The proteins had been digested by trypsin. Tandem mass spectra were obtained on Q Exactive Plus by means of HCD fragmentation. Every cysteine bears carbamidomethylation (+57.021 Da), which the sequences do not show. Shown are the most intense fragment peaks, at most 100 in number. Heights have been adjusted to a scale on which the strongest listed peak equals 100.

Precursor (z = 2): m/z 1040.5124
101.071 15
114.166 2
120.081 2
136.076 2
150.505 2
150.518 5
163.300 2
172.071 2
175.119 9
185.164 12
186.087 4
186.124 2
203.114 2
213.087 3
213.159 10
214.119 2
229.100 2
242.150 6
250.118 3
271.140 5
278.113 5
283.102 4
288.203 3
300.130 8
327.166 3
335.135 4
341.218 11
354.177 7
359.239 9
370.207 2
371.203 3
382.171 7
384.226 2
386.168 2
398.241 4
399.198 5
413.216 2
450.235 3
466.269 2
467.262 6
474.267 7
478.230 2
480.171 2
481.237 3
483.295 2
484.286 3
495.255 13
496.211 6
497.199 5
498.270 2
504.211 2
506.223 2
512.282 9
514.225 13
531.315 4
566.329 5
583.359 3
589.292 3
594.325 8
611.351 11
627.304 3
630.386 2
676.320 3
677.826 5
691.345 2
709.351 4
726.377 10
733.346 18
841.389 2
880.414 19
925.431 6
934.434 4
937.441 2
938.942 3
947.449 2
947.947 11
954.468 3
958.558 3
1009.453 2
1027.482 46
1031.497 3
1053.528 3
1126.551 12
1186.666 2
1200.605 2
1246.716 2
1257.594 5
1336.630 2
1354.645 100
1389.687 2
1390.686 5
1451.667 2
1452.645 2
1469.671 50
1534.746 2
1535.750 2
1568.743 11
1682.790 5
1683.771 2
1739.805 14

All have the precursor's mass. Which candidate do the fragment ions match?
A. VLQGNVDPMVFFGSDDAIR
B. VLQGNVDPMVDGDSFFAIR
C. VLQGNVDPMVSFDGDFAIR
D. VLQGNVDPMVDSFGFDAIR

It's A: VLQGNVDPMVFFGSDDAIR. Ion types: b and y; matched: 27 for A, 21 for B, 21 for C and 22 for D.

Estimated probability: 0.99
Explained peaks:
Q immonium: 101.071
F immonium: 120.081
internal-GN: 172.071
y1: 175.119
a2: 185.164
internal-QG: 186.087
internal-NV-CO: 186.124
internal-DP: 213.087
b2: 213.159
internal-NV: 214.119
internal-PM: 229.100
internal-LQ: 242.150
internal-GNV: 271.140
y2: 288.203
internal-QGN: 300.130
b3: 341.218
y3: 359.239
internal-GNVD: 386.168
b4: 398.241
internal-QGNV: 399.198
internal-LQGN: 413.216
y4: 474.267
a5: 484.286
b5-NH3: 495.255
b5: 512.282
a6: 583.359
y5: 589.292
b6-NH3: 594.325
b6: 611.351
y6: 676.320
y12++: 677.826
b7-NH3: 709.351
b7: 726.377
y7: 733.346
y8: 880.414
y17-H2O++: 925.431
y17++: 934.434
b9-NH3: 937.441
b9: 954.468
y9: 1027.482
precursor-H2O++: 1031.497
b10: 1053.528
y10: 1126.551
b11: 1200.605
y11: 1257.594
y12-H2O: 1336.630
y12: 1354.645
y13-H2O: 1451.667
y13-NH3: 1452.645
y13: 1469.671
y14: 1568.743
y15: 1682.790
y16: 1739.805